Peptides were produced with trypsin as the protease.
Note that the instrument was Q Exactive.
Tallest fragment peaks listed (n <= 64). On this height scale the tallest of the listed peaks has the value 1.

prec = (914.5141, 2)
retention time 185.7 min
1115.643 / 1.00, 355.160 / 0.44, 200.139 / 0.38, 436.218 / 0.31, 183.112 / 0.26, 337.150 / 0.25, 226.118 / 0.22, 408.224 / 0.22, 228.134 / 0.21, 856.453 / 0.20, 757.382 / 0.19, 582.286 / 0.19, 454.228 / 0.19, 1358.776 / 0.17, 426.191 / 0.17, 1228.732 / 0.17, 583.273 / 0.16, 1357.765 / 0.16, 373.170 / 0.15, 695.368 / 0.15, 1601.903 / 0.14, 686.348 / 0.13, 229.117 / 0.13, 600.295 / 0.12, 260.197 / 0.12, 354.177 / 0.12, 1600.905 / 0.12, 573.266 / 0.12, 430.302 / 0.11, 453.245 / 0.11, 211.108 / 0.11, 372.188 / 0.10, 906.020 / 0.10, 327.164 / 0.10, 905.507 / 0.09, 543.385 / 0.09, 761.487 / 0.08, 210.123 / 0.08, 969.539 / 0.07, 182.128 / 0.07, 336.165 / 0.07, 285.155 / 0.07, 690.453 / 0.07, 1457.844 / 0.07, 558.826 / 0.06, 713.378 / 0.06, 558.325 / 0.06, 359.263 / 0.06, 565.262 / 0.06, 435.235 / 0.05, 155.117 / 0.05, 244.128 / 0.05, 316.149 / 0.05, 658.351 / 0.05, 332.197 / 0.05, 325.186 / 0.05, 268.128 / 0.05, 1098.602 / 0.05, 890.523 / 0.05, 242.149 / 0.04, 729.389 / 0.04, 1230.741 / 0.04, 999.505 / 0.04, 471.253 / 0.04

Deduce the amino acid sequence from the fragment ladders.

The precursor is at m/z 914.5141, its charge is 2+, and its neutral mass is 1827.014 Da.

y series, read from the C-terminus, beginning at water plus a proton (19.018):
y2 260.197: +241.179 = a mass that would fit K + L/I
y3 359.263: +99.066 = V
y4 430.302: +71.039 = A
y5 543.385: +113.083 = L/I
y6 690.453: +147.068 = F
y7 761.487: +71.034 = A
y8 890.523: +129.036 = E
y10 1115.643: +225.120 = a mass that would fit P + Q
y11 1228.732: +113.089 = L/I
y12 1357.765: +129.033 = E
y 1600.905: +243.140 = a mass that would fit D + K, or R + S
Gap between the last y ion and the whole peptide (MH+): 227.12 = a mass that would fit L/I + N, or Q + V

b series read N-terminus first; origin at a proton (1.007):
b2 228.134: +227.127 = a mass that would fit A + R, or L/I + N, or Q + V
b3 285.155: +57.021 = G
b4 372.188: +87.033 = S
b5 471.253: +99.065 = V
b6 600.295: +129.042 = E
b7 713.378: +113.083 = L/I

Reading, N- to C-terminus: <227.127>GSVEL<225.120>EAFLAV<241.179> (unresolved stretches are given as masses). Mass does not tell L from I, so L stands for either.

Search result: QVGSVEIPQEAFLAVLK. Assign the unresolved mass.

Gap 227.127 -> QV (227.127)
Gap 225.120 -> PQ (225.111)
Gap 241.179 -> LK (241.179)
Its calculated mass is 1827.014 Da, and the precursor gives 1827.014.

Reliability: near certain
Fragment matches:
mz,ion
200.139,a2
210.123,b2-H2O
211.108,b2-NH3
226.118,int PQ
228.134,b2
229.117,int VE
244.128,int VGS
260.197,y2
268.128,b3-NH3
285.155,b3
316.149,int SVE
332.197,int AFL
354.177,b4-H2O
355.160,b4-NH3
359.263,y3
372.188,b4
373.170,int GSVE
430.302,y4
453.245,b5-H2O
454.228,b5-NH3
471.253,b5
543.385,y5
558.325,y10^2+
558.826,y10^2+ isotope
573.266,int PQEAF
582.286,b6-H2O
583.273,b6-NH3
600.295,b6
686.348,int PQEAFL
690.453,y6
695.368,b7-H2O
713.378,b7
761.487,y7
890.523,y8
905.507,precursor-H2O^2+
1098.602,y10-NH3
1115.643,y10
1228.732,y11
1357.765,y12
1358.776,y12 isotope
1600.905,y15
1601.903,y15 isotope